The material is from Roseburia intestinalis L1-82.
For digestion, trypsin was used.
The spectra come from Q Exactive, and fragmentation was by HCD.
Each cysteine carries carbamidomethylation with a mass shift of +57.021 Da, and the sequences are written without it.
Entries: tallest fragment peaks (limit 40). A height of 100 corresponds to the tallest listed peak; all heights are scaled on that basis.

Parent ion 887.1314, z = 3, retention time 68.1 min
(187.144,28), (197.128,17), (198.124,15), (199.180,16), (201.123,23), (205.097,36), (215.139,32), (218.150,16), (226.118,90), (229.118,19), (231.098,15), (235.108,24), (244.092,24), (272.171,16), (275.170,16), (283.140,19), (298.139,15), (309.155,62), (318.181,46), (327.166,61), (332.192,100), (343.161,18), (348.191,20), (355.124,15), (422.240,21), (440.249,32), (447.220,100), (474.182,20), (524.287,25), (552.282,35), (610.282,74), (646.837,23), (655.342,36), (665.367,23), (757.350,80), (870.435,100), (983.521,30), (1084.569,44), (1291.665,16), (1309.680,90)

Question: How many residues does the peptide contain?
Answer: 24 amino acid residues.

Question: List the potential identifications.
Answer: GFIYALTEQDVLPQTILFYN(+0.98)GGAK
Reliability: almost certain, 99%

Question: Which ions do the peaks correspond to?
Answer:
* 870.435 = y8
* 447.220 = y5
* 332.192 = y4
* 1309.680 = y12
* 226.118 = internal PQ
* 757.350 = y7
* 610.282 = y6
* 309.155 = internal PQT-H2O
* 327.166 = internal PQT
* 318.181 = b3
* 1084.569 = y10
* 205.097 = b2
* 655.342 = y12++
* 552.282 = b5
* 440.249 = internal LPQT
* 215.139 = internal LT
* 983.521 = y9
* 187.144 = internal LT-CO
* 524.287 = a5
* 244.092 = internal QD
* 235.108 = internal YA
* 665.367 = b6
* 201.123 = y2-NH3
* 348.191 = internal IYA
* 474.182 = internal TEQD
* 343.161 = internal QDV
* 197.128 = internal LT-H2O
* 218.150 = y2
* 275.170 = y3
* 1291.665 = y12-H2O
* 231.098 = internal TE
* 198.124 = internal PQ-CO

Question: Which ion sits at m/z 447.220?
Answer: m/z: 447.220 | Ion: y5 | Description: the last 5 residues (NGGAK), charge 1+